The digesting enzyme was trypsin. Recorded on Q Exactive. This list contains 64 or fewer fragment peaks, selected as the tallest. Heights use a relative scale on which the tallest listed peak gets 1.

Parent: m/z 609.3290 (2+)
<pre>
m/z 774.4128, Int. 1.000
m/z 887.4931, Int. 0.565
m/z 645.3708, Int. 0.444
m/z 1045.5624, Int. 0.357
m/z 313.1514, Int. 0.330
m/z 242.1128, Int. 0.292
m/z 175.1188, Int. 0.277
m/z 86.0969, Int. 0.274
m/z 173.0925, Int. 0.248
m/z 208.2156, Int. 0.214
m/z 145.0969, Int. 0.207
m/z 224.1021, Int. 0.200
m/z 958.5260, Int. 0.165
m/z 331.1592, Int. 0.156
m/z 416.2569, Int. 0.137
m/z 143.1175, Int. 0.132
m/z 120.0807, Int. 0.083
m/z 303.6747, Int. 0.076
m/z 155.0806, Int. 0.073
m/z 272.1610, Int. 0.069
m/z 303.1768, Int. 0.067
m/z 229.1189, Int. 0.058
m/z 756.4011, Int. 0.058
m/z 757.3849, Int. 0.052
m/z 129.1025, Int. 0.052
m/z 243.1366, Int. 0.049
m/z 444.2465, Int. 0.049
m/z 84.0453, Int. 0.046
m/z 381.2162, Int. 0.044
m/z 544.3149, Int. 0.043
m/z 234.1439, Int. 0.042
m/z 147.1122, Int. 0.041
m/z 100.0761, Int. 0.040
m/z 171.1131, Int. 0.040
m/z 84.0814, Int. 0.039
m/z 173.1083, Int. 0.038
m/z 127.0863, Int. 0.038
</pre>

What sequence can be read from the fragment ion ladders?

Precursor neutral mass is 1216.643 Da (m/z 609.3290, charge state 2+).

y ions, from the C-terminus, starting at water plus a proton (19.018):
y1 175.1188: +156.1010 = R
y2 303.1768: +128.0580 = Q
y3 416.2569: +113.0801 = L/I
y4 544.3149: +128.0580 = Q
y5 645.3708: +101.0559 = T
y6 774.4128: +129.0420 = E
y7 887.4931: +113.0803 = L/I
y8 958.5260: +71.0329 = A
y9 1045.5624: +87.0364 = S
What is left from the last y ion to MH+: 172.09 = a gap (could be A + T, in either order)

Starting from a proton (1.007), the b series reads from the N-terminus:
b2 173.0925: +172.0852 = a gap (could be A + T, in either order)
b4 331.1592: +158.0667 = a gap (could be A + S, or G + T, in either order)
b5 444.2465: +113.0873 = L/I

Result: [172.0852]SALETQLQR, incomplete where a mass is shown. Read L as L or I.

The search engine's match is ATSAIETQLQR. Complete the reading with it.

172.0852: AT, 172.085 by calculation
Whole peptide: calculated 1216.641 Da, measured 1216.643.

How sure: 99%
What each peak is: 84.0453 imm(E-H2O), 86.0969 imm(L/I), 145.0969 a2, 155.0806 b2-H2O, 173.0925 b2, 175.1188 y1, 242.1128 b3-H2O, 272.1610 internal SAI, 303.1768 y2, 313.1514 b4-H2O, 331.1592 b4, 416.2569 y3, 444.2465 b5, 544.3149 y4, 645.3708 y5, 756.4011 y6-H2O, 757.3849 y6-NH3, 774.4128 y6, 887.4931 y7, 958.5260 y8, 1045.5624 y9